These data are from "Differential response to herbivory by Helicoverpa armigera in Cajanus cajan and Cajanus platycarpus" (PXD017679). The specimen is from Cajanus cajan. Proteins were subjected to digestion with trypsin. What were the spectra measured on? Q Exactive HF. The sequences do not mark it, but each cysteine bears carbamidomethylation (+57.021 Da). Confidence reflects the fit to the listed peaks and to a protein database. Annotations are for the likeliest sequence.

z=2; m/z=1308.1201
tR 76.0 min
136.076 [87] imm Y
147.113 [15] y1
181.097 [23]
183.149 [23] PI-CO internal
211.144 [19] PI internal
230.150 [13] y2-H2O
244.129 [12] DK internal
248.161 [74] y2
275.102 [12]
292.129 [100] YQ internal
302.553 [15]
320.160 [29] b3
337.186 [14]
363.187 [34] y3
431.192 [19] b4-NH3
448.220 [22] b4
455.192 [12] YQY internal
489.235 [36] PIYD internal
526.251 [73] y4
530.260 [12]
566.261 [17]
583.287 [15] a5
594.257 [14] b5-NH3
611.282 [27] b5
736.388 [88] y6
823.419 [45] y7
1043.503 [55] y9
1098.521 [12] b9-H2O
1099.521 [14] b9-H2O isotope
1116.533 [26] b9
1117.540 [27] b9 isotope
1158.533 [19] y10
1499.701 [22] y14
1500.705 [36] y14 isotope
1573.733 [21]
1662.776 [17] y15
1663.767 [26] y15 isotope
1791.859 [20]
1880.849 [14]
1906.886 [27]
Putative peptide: GVYQYVDKYGANVDGYSPIYDTK - high
Mods: none | Molecular formula: C120H171N27O39 | Calculated mass: 2614.2227 Da | Source protein: Photosystem II 10 kDa polypeptide, chloroplastic (KK1_014449, A0A151SW65) | Protein positions: 75-97 | Stretches of unproven order: G1-Y3, V6-K8, G10-V13, G15-Y16, P18-I19